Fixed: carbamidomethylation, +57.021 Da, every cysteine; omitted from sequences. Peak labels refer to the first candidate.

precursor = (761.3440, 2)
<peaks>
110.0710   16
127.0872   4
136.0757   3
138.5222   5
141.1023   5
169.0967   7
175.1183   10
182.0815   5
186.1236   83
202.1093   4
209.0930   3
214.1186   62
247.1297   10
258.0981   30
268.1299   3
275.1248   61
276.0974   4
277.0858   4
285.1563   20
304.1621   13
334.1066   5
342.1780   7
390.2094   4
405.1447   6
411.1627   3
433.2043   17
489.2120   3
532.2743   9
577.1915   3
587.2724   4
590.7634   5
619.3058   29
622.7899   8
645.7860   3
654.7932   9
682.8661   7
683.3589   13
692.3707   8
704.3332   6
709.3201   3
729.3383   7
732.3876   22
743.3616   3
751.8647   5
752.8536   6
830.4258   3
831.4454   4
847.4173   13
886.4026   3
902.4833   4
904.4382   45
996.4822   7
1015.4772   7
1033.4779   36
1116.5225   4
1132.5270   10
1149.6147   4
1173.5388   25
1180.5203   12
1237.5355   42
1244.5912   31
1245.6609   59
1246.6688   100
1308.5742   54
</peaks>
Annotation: 175.1183: y1, 304.1621: y2, 433.2043: y3, 532.2743: y4, 619.3058: y5, 732.3876: y6, 847.4173: y7, 904.4382: y8, 1033.4779: y9, 1180.5203: y10, 590.7634: y10^2, 1237.5355: y11, 1308.5742: y12, 654.7932: y12^2, 704.3332: y13^2, 214.1186: b2, 285.1563: b3, 342.1780: b4, 489.2120: b5, 1015.4772: y9-H2O, 1116.5225: y10-CH4SO, 1173.5388: y11-CH4SO, 622.7899: y12-CH4SO^2, 645.7860: y12-H2O^2, 268.1299: b3-NH3, 186.1236: a2, 277.0858: int M(ox)E, 334.1066: int GM(ox)E, 405.1447: int AGM(ox)E
Peptide: NVAGM(ox)EGDLSVEER - 0.99
Elemental formula: C60H100N18O26S
Error: -2.8 ppm
Share of listed intensity explained: 56%
Bond coverage: 13 of 13
Observed mass: 1520.673 Da
Residues whose order the peaks leave open: none

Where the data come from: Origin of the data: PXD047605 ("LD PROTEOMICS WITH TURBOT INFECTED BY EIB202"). The sample was sourced from Scophthalmus maximus. The sample: material: liver lipid droplets; time: 48 hours post-injection; treatment: PBS injection (control). The enzyme used for digestion was trypsin. MS instrument: Q Exactive HF | fragmentation: HCD.